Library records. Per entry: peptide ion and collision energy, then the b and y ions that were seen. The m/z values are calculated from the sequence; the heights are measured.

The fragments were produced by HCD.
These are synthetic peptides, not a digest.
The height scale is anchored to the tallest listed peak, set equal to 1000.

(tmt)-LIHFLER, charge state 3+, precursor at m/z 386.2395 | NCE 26
175.119[170] = y1
282.661[60] = y4(2+)
297.202[470] = b3(2+)
304.162[130] = y2
343.254[340] = b1
351.190[170] = y5(2+)
370.736[90] = b4(2+)
407.732[20] = y6(2+)
417.246[500] = y3
427.279[20] = b5(2+)
456.338[1000] = b2
491.800[30] = b6(2+)
564.314[920] = y4
593.397[290] = b3
701.373[60] = y5
740.466[10] = b4

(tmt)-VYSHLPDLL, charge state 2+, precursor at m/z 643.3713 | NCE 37
132.102[20] = y1
245.186[200] = y2
329.239[220] = b1
358.700[980] = b4(2+)
360.213[30] = y3
415.242[260] = b5(2+)
457.266[330] = y4
463.768[20] = b6(2+)
492.302[230] = b2
521.282[330] = b7(2+)
570.350[30] = y5
577.824[20] = b8(2+)
579.334[730] = b3
716.393[1000] = b4
829.477[290] = b5
1041.557[10] = b7

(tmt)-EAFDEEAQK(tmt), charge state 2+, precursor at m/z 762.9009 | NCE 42
359.213[1000] = b1
376.276[550] = y1
430.250[490] = b2
504.334[220] = y2
575.371[230] = y3
577.318[160] = b3
692.345[550] = b4
704.414[90] = y4
821.388[190] = b5
833.457[110] = y5
948.484[40] = y6
950.430[230] = b6
1021.468[90] = b7
1095.552[40] = y7
1149.526[40] = b8
1166.589[40] = y8

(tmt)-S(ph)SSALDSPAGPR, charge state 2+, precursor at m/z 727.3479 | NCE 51
175.119[920] = y1
272.172[360] = y2
329.193[310] = y3
397.169[100] = b1
400.230[130] = y4
497.283[400] = y5
571.233[60] = b3
584.315[1000] = y6
642.270[60] = b4
699.342[40] = y7
812.426[30] = y8

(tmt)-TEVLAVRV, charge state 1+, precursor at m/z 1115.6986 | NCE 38
274.187[110] = y2
331.218[170] = b1
373.256[70] = y3
444.293[130] = y4
460.260[840] = b2
557.377[190] = y5
559.329[890] = b3
656.445[340] = y6
672.413[830] = b4
743.450[1000] = b5
842.518[300] = b6
998.620[120] = b7